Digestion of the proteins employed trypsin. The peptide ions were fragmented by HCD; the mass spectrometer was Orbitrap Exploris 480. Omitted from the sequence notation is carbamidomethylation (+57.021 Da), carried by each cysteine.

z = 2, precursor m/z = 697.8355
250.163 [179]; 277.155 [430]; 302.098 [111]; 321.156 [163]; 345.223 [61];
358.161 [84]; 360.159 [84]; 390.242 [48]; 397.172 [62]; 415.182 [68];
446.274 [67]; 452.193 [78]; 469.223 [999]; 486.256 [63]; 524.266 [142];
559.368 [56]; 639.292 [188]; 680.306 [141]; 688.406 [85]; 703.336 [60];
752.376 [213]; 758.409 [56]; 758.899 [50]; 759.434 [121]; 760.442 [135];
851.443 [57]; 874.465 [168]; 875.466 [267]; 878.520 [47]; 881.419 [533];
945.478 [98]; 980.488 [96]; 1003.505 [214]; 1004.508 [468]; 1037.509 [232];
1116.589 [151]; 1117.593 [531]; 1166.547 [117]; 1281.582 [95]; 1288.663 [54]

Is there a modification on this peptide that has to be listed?
No modifications to list.

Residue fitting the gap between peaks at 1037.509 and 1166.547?
Measured gap 129.038 versus residue mass 129.043: a match to glutamate (E).

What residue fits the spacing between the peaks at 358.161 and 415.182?
gap=57.021; residue=glycine (G); residue mass=57.021

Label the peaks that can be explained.
524.266 -> y4; 639.292 -> y5; 752.376 -> y6; 881.419 -> y7; 980.488 -> y8; 1037.509 -> y9; 1166.547 -> y10; 1281.582 -> y11; 358.161 -> b3; 415.182 -> b4; 397.172 -> b4-18; 302.098 -> DEG internal

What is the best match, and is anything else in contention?
- LDEGVEIDFAMR - 0.99

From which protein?
Cyclic nucleotide-binding domain protein (MXAN_2702, Q1D8V4), residues 148 to 159.

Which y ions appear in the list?
y4, y5, y6, y7, y8, y9, y10 and y11.

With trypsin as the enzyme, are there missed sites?
No.

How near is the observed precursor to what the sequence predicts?
m/z calculated: 697.8347. Resulting error: +1.2 ppm.